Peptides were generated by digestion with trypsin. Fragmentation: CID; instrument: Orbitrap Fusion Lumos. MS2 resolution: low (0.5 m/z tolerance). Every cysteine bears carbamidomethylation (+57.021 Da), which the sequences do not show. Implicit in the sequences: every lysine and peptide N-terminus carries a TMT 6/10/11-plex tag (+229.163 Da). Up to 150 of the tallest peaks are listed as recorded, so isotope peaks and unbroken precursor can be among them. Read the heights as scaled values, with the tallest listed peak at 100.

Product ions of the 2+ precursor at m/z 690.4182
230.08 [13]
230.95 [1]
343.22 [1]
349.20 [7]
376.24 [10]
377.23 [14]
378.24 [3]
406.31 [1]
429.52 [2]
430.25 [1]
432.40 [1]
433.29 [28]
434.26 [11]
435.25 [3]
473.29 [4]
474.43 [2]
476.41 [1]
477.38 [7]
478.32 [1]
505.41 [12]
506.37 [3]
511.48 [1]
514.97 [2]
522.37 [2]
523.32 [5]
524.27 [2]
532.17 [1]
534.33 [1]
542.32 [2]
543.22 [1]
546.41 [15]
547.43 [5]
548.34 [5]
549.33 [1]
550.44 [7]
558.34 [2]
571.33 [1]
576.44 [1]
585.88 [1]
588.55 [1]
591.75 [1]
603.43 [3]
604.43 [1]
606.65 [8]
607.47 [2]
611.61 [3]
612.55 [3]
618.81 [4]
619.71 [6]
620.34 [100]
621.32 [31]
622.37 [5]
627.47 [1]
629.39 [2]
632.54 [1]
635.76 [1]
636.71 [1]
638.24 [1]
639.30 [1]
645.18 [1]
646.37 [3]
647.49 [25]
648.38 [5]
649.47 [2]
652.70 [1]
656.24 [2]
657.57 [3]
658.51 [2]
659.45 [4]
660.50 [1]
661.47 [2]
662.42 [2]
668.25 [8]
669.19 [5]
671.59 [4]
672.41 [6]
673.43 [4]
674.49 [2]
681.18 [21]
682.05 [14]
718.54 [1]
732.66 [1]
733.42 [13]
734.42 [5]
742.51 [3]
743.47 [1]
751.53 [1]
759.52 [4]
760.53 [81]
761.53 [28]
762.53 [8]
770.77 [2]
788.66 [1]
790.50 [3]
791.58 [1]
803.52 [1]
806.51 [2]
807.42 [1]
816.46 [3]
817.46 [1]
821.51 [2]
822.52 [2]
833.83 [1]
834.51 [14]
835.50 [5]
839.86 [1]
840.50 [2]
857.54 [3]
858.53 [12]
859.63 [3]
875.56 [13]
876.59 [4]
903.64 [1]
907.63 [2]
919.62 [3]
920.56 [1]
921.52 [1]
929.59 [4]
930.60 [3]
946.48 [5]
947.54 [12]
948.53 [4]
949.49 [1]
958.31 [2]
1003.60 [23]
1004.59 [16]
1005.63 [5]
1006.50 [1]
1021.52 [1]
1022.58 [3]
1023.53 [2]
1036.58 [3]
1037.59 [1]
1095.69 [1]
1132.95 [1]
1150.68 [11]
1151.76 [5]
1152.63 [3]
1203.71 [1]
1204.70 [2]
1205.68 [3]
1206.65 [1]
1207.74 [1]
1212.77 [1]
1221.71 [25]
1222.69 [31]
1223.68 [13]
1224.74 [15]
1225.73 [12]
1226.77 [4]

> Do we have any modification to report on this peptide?
No, none to report.

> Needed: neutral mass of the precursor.
With 1.00728 as the proton mass, (m/z − 1.00728) × 2 = 1378.822 Da.

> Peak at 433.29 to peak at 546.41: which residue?
A gap of 113.12 fits leucine or isoleucine (L/I), residue mass 113.08.

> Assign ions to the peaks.
| m/z | ion |
|---|---|
| 349.20 | a1 |
| 376.24 | y1 |
| 377.23 | b1 |
| 378.24 | b1 isotope |
| 433.29 | y2 |
| 434.26 | b2 |
| 435.25 | b2 isotope |
| 477.38 | a3 |
| 505.41 | b3 |
| 506.37 | b3 isotope |
| 546.41 | y3 |
| 547.43 | y3 isotope |
| 620.34 | b4 |
| 621.32 | b4 isotope |
| 647.49 | y4 |
| 648.38 | y4 isotope |
| 733.42 | b5 |
| 734.42 | b5 isotope |
| 742.51 | y5-H2O |
| 760.53 | y5 |
| 761.53 | y5 isotope |
| 816.46 | b6-H2O |
| 817.46 | b6-H2O isotope |
| 834.51 | b6 |
| 835.50 | b6 isotope |
| 857.54 | y6-H2O |
| 858.53 | y6-NH3 |
| 859.63 | y6-NH3 isotope |
| 875.56 | y6 |
| 876.59 | y6 isotope |
| 947.54 | b7 |
| 948.53 | b7 isotope |
| 1003.60 | y8 |
| 1004.59 | b8 |
| 1005.63 | b8 isotope |

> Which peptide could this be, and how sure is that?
{"FGADLTLGK": 0.99}